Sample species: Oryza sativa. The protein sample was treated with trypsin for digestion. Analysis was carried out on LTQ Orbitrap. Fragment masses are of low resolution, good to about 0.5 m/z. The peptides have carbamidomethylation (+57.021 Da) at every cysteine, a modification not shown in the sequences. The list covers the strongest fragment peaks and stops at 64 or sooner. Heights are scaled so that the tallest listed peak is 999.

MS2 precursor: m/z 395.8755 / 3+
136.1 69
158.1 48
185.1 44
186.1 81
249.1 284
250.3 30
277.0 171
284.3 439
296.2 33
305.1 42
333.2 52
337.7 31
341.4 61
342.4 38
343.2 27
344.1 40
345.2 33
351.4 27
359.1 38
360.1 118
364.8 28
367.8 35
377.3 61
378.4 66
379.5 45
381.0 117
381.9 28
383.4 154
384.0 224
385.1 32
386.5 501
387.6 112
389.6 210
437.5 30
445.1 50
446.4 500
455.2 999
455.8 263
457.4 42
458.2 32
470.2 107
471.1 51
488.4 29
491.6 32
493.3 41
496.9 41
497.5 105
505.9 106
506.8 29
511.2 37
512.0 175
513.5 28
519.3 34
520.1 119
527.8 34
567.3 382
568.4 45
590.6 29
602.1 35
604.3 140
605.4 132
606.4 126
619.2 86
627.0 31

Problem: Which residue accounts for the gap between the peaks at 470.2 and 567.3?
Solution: They sit 97.1 apart, and that matches proline (P) (residue mass 97.1).

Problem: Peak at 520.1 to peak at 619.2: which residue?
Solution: The residue matching the gap of 99.1 is valine (V), residue mass 99.1.

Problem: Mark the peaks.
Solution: {"470.2": "y4", "567.3": "y5 +P", "284.3": "y5²⁺", "455.2": "y8²⁺ +ENV", "512.0": "y9²⁺ +I", "277.0": "b2 +YI", "520.1": "b4 +EN", "619.2": "b5 +V", "249.1": "a2", "568.4": "y5 M+1"}

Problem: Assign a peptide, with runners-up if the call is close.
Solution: YIENVPASHR, firm, 99%

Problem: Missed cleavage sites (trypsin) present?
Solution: None present.

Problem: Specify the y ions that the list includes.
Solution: y4, y5, y8 and y9.

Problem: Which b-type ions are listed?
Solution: b2, b4 and b5.